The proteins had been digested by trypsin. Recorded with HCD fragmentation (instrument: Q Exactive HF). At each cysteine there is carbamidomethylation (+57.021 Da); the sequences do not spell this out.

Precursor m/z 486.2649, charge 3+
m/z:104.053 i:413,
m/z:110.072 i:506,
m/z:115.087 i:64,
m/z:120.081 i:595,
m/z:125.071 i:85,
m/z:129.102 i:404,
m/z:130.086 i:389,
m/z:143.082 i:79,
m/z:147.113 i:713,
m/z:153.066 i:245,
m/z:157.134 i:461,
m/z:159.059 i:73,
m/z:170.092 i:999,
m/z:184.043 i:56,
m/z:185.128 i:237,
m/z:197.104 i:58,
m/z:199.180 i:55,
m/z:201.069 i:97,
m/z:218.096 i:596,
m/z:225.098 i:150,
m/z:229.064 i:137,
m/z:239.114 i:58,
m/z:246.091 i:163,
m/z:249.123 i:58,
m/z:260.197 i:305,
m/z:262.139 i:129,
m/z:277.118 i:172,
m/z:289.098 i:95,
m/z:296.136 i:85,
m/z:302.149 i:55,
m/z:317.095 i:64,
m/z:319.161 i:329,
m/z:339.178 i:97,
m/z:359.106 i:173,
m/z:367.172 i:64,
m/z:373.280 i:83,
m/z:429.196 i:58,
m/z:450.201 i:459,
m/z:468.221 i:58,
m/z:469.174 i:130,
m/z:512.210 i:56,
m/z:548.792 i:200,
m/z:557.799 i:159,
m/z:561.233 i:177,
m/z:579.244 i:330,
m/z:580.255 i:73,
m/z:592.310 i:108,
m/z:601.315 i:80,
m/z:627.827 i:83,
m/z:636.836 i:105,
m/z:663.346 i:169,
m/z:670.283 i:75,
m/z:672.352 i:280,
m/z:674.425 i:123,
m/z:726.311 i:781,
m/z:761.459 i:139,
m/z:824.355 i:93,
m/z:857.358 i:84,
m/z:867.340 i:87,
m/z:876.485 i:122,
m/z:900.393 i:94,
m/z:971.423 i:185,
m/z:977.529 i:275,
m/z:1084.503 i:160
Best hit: IAASHTDSPGFLIK 0.99
Mods: none
Elemental formula: C66H105N17O20
Monoisotopic mass: 1455.7722 Da
Precursor mass error: +0.5 ppm
Precursor neutral mass: 1455.773 Da
Residues the ladder does not order: P9-F11
Fragment ions:
  147.113 y1
  260.197 y2
  373.280 y3
  674.425 y6
  761.459 y7
  876.485 y8
  977.529 y9
  557.799 y10^2
  601.315 y11^2
  636.836 y12^2
  672.352 y13^2
  185.128 b2
  1084.503 b11
  129.102 y1-H2O
  130.086 y1-NH3
  548.792 y10-H2O^2
  592.310 y11-H2O^2
  627.827 y12-H2O^2
  663.346 y13-H2O^2
  157.134 a2
  115.087 internal AA-CO
  143.082 internal AA
  197.104 internal SH-CO
  225.098 internal SH
  239.114 internal HT
  296.136 internal ASH
  302.149 internal PGF
  367.172 internal AASH
  110.072 imm. H
  120.081 imm. F